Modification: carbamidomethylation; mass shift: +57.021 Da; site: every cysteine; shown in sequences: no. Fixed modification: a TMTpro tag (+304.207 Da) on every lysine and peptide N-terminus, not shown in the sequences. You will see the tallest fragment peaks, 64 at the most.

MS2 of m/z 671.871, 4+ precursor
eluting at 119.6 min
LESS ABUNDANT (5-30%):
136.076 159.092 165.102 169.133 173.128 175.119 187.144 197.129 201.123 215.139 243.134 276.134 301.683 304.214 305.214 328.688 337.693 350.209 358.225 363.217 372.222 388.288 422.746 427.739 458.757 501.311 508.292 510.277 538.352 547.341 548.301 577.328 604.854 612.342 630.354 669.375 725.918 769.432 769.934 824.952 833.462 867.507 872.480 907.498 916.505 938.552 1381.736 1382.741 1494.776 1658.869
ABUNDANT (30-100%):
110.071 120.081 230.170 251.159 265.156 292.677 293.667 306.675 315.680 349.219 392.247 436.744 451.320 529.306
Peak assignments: y1 +R (175.119); y2++ +K (304.214); y4 +ME (867.507); y6++ +LI (547.341); y7++ +D (604.854); y8++ +E (669.375); y9++ +L (725.918); y10++ +S (769.432); y11++ +Q (833.462); b1 +S (392.247); b2 +H (529.306); b2++ (265.156); b3 +T (630.354); b3++ (315.680); b4++ +L (372.222); b5 +E (872.480); b5++ (436.744); b6++ +F (510.277); y11-NH3++ (824.952); b3-H2O (612.342); b3-H2O++ (306.675); b4-H2O++ (363.217); b5-H2O++ (427.739); a2 (501.311); int(SL-CO) (173.128); int(TL-CO) (187.144); int(TL-H2O) (197.129); int(SL) (201.123); int(TL) (215.139); int(LE) (243.134); int(FQ) (276.134); Imm-H (110.071); Imm-F (120.081); tag ion (305.214); y10++ 13C (769.934)
First choice: SHTLEFQSLEDLIMEKR
Match confidence: 99%
Modifications: only the fixed ones; Theoretical neutral mass: 2683.4500 Da; Share of listed intensity explained: 63%; Protein match: Protein LRATD2 (LRATD2, Q96KN1); Protein's organism: Homo sapiens; Precursor neutral mass: 2683.455 Da

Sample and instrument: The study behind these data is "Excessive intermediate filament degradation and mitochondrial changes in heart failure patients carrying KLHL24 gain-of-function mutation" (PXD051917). The sample was prepared from Homo sapiens. Cleavage enzyme: trypsin. Measured on Orbitrap Exploris 480 (HCD).